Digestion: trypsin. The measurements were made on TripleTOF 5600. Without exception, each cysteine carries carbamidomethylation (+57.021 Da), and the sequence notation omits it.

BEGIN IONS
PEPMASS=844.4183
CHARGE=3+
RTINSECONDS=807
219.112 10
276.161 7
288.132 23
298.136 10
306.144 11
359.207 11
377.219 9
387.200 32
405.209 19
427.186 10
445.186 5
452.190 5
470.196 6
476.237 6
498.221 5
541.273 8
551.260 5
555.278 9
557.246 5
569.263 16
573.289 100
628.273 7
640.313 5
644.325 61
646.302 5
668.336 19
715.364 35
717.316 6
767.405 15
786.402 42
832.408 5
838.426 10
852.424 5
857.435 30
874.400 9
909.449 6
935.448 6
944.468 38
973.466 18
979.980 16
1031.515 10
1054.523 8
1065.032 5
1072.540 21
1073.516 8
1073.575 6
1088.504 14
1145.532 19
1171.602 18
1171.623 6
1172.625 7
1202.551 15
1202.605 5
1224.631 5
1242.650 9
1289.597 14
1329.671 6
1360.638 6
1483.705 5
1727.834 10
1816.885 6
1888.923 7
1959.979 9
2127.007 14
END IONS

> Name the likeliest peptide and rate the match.
FASVPSGGGGGVVVASGGGSSAAAAPAEEK - 99%

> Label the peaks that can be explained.
y5 at 573.289, y6 at 644.325, y8 at 786.402, y10 at 944.468, y7 at 715.364, b4-H2O at 387.200, y9 at 857.435, b3-H2O at 288.132, b13 at 1072.540, b4 at 405.209, y13 at 1145.532, b14 at 1171.602, b12 at 973.466, y14 at 1202.551, b27 at 2127.007, y15 at 1289.597, y12 at 1088.504, b3 at 306.144, y11 at 1031.515, b22-H2O at 1727.834, b2 at 219.112, p-H2O³⁺ at 838.426, y5-H2O at 555.278, b15 at 1242.650, a4 at 377.219, b11 at 874.400, b13-H2O at 1054.523, y16 at 1360.638, b23 at 1816.885, b16 at 1329.671, y4 at 476.237, b15-H2O at 1224.631

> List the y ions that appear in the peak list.
y4, y5, y6, y7, y8, y9, y10, y11, y12, y13, y14, y15 and y16.

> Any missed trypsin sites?
No, none.

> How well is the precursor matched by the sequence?
The mass error is +1.2 ppm, as the calculated m/z is 844.4173.

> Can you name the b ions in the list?
b2, b3, b4, b11, b12, b13, b14, b15, b16, b23 and b27.